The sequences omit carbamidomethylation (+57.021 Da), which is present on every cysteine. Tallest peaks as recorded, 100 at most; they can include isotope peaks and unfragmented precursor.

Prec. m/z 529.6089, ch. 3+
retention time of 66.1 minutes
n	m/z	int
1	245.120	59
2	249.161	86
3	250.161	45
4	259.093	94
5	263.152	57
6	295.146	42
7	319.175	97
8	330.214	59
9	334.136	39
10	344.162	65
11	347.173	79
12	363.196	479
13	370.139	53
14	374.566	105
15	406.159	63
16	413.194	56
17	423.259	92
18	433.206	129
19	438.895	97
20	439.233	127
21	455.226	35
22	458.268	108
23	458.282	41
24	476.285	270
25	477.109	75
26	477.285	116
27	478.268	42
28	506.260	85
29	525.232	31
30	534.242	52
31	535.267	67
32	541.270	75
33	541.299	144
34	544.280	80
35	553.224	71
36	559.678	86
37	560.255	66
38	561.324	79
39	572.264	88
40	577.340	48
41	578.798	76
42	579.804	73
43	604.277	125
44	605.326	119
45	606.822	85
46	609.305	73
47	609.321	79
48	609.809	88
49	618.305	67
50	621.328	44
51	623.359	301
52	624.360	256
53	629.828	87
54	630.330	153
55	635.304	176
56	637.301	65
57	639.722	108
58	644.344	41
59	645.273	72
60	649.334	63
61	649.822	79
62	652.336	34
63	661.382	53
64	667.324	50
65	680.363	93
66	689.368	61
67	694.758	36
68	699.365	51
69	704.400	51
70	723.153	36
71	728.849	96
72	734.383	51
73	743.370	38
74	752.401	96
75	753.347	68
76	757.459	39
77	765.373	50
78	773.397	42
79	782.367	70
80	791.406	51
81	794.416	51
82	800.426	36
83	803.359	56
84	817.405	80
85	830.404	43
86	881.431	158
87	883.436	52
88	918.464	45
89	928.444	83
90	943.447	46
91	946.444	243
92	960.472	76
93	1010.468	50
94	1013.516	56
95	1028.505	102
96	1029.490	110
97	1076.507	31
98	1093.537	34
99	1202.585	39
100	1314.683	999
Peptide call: ETVTKFEEFLTSR, 99%
Mods: none
Formula: C71H111N17O24
Calculated monoisotopic mass: 1585.7988 Da
Mass error: +3.8 ppm
Bonds covered: 7 of 12
Source protein: Small ribosomal subunit protein bS6 (rpsF, A5FE77)
Organism: Flavobacterium johnsoniae
Measured neutral mass: 1585.805 Da
Order not fixed by the main ion series: E1-T4, T11-R13
What each peak is: y3 +TSR = 363.20; y4 +L = 476.29; y5 +F = 623.36; y6 +E = 752.40; y7 +E = 881.43; y8 +F = 1028.51; y9^2+ +K = 578.80; y2-NH3 = 245.12; y4-H2O = 458.27; y6-H2O = 734.38; b5-H2O = 541.30; b7-H2O = 817.41; b8-H2O = 946.44; b9-H2O = 1093.54; internal FEE = 406.16; internal TKFE = 506.26; y4 M+1 = 477.29

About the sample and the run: Biological source: Flavobacterium johnsoniae. The sample: medium: CYE medium. Digestion: trypsin. Data acquired on timsTOF Pro.